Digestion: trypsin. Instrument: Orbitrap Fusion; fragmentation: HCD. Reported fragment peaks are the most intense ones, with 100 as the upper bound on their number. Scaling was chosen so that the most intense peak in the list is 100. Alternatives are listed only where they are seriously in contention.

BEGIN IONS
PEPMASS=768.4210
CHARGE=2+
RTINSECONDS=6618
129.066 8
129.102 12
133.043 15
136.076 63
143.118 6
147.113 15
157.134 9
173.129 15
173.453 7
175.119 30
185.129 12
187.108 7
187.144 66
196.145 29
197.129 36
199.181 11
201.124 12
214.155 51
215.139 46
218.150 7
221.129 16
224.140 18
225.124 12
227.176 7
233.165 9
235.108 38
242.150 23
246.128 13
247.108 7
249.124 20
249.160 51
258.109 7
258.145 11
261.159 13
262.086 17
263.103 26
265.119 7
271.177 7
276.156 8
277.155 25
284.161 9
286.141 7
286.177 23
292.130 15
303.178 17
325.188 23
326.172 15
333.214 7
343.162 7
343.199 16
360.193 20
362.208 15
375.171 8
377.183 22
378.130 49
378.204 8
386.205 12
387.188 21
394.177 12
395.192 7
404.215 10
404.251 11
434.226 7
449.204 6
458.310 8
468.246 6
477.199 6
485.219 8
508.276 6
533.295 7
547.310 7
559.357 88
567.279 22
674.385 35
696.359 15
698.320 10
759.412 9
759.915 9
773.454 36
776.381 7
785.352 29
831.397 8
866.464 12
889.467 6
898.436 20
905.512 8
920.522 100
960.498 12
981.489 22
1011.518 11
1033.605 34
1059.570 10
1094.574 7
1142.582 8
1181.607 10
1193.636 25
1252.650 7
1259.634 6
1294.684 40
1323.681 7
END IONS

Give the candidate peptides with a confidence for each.
QLTC[Carbamidomethyl]IFVDTGLLR
Estimated confidence: probable, 90%

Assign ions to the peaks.
immonium C(cam) 133.043 | y(1) 175.119 | a(2) 214.155 | b(2)-H2O 224.140 | b(2)-NH3 225.124 | b(2) 242.150 | y(2)-NH3 271.177 | b(3)-H2O 325.188 | b(3)-NH3 326.172 | b(3) 343.199 | internal-LTC[Carbamidomethyl] 375.171 | internal-DTGL 387.188 | y(4) 458.310 | b(4)-H2O 485.219 | y(5) 559.357 | y(6) 674.385 | p-H2O(2+) 759.412 | p-H2O(2+) 13C 759.915 | y(7) 773.454 | y(8) 920.522 | y(9) 1033.605 | y(10) 1193.636 | y(11) 1294.684